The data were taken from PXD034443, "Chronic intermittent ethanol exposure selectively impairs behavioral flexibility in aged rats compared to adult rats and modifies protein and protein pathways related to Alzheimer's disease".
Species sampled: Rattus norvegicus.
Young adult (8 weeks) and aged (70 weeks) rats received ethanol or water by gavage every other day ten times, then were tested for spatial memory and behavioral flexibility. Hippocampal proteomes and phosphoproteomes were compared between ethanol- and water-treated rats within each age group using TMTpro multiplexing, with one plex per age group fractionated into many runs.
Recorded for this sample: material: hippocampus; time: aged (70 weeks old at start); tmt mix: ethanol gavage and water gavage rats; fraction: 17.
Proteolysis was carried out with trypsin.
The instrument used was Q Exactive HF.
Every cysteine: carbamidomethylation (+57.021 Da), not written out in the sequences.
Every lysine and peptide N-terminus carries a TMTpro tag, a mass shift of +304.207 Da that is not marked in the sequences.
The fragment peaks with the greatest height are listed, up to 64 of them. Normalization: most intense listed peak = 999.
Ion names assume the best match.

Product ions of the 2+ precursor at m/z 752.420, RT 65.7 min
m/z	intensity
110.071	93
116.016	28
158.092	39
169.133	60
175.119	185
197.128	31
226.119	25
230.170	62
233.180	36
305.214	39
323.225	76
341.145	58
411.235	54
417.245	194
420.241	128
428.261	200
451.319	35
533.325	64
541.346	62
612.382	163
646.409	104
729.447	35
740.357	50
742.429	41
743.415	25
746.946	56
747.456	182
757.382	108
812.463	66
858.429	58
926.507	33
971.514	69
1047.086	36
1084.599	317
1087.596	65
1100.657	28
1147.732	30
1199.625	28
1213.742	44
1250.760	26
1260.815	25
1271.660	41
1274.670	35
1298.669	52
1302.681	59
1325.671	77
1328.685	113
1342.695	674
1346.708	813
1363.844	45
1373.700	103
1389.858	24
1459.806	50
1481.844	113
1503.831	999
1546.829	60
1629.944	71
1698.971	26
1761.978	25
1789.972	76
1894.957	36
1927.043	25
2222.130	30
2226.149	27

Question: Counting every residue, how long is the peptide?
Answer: The peptide is 10 residues long.

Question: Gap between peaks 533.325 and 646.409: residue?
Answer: Observed 113.084, residue mass 113.084, matched to leucine or isoleucine (L/I).

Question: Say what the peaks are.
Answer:
- 158.092: y1-NH3
- 175.119: y1
- 305.214: cleaved tag
- 341.145: internal-PQD
- 417.245: y3
- 420.241: b1
- 533.325: b2
- 646.409: b3
- 729.447: b4-H2O
- 740.357: y6-NH3
- 743.415: precursor-H2O^2
- 747.456: b4
- 757.382: y6
- 858.429: y7
- 971.514: y8
- 1084.599: y9
- 1087.596: b7
- 1503.831: precursor

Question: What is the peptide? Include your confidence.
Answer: DILTPQDLER, 0.99

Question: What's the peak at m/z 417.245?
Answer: m/z 417.245 is identified as y3, representing the last 3 residues (LER), charge 1+.

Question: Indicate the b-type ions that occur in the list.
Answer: b1, b2, b3, b4 and b7.

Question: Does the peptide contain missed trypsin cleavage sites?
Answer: No missed sites.